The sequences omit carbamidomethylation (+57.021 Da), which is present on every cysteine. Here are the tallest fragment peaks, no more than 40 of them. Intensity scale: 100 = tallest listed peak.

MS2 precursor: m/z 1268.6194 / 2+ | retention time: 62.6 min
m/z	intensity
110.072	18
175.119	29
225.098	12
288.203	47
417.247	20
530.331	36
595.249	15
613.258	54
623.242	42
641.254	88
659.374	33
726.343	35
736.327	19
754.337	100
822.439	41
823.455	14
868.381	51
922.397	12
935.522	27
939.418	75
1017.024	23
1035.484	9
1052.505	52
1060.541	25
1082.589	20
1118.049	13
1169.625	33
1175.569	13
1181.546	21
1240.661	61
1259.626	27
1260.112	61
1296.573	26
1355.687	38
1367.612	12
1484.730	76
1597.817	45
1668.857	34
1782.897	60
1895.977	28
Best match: SVDDSHLNAIEDASFLYELEIR (very strong, 99%)
Modified residues: none
Chemical formula: C111H170N28O40
Theoretical neutral mass: 2535.2129 Da
Precursor mass error: +4.5 ppm
Matched intensity: 96%
Protein: Putative ATP-dependent RNA helicase DHX57 (DHX57, Q6P158)
Protein's organism: Homo sapiens
Neutral mass: 2535.224 Da
Order taken from the database: S1-V2
Fragment annotation: {"y1": 175.119, "y2": 288.203, "y3": 417.247, "y4": 530.331, "y5": 659.374, "y6": 822.439, "y7": 935.522, "y8": 1082.589, "y9": 1169.625, "y10": 1240.661, "y11": 1355.687, "y12": 1484.730, "y13": 1597.817, "y14": 1668.857, "y15": 1782.897, "y16": 1895.977, "y17(2+)": 1017.024, "y18(2+)": 1060.541, "y19(2+)": 1118.049, "y20(2+)": 1175.569, "b6": 641.254, "b7": 754.337, "b8": 868.381, "b9": 939.418, "b10": 1052.505, "b11": 1181.546, "b12": 1296.573, "b13": 1367.612, "b6-H2O": 623.242, "b7-H2O": 736.327, "b9-NH3": 922.397, "b10-NH3": 1035.484, "a6": 613.258, "a7": 726.343, "precursor-NH3(2+)": 1260.112, "int SH": 225.098, "immonium H": 110.072}

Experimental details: The sample comes from Homo sapiens. Enzymatic digestion was performed using trypsin. The fragments were produced by HCD.